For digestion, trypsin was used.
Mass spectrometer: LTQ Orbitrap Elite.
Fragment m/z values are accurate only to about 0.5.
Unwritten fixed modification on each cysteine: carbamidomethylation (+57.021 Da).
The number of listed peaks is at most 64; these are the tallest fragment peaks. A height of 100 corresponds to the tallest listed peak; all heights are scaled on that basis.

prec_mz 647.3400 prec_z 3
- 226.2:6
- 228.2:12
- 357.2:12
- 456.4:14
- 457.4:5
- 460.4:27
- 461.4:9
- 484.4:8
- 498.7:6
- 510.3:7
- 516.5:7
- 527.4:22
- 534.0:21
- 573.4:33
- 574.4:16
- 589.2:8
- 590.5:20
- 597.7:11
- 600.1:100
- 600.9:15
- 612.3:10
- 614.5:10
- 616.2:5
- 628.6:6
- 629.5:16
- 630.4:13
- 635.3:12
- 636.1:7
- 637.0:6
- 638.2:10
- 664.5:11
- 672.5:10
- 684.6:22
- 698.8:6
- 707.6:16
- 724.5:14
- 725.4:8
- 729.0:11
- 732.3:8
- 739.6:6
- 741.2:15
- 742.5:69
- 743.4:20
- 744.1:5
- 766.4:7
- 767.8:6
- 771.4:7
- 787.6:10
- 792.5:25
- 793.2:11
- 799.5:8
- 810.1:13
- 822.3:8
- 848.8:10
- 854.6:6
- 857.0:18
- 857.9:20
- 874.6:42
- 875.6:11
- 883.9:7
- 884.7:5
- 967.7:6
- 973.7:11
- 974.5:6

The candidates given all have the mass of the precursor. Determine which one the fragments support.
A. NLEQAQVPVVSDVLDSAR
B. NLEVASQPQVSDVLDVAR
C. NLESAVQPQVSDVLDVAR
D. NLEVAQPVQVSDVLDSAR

B, NLEVASQPQVSDVLDVAR. Matched b and y fragment ions: 6 for A, 17 for B, 14 for C and 8 for D.

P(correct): 99%
Ion assignments:
* 228.2 = b2 or y2-H2O
* 357.2 = b3
* 456.4 = b4
* 457.4 = b4 isotope
* 460.4 = y4
* 461.4 = y4 isotope
* 484.4 = b9++
* 510.3 = b5-NH3
* 527.4 = b5
* 534.0 = b10++
* 573.4 = y5
* 574.4 = y5 isotope
* 600.1 = y11++
* 614.5 = b6
* 672.5 = y6
* 684.6 = b13++
* 707.6 = y13++
* 724.5 = b7-H2O
* 741.2 = b14++
* 742.5 = b7
* 743.4 = b7 isotope
* 787.6 = y7
* 792.5 = y15++
* 857.0 = y16++
* 874.6 = y8
* 875.6 = y8 isotope
* 967.7 = b9
* 973.7 = y9
* 974.5 = y9 isotope